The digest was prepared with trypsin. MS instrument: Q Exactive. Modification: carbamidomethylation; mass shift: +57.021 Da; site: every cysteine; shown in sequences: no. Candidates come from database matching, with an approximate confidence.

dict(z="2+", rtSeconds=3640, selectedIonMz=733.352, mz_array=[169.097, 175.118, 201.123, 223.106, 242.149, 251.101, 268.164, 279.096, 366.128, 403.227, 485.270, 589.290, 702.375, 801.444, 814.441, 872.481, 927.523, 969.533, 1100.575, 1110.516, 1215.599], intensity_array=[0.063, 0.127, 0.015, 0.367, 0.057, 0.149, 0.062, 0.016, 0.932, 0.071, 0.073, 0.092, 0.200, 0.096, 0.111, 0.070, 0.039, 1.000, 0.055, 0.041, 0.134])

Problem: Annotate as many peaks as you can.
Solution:
969.533 y_9
366.128 b_3
223.106 a_2
702.375 y_6
251.101 b_2
1215.599 y_11
175.118 y_1
801.444 y_7
589.290 y_5
485.270 y_9^2+
403.227 y_3
872.481 y_8
169.097 internal-PA
268.164 internal-PAV
1100.575 y_10
279.096 internal-YD

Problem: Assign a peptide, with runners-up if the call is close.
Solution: SYDMPAVLADVER, 0.99

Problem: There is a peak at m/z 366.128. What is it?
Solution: m/z 366.128 is b_3: the first 3 residues (SYD), charge 1+.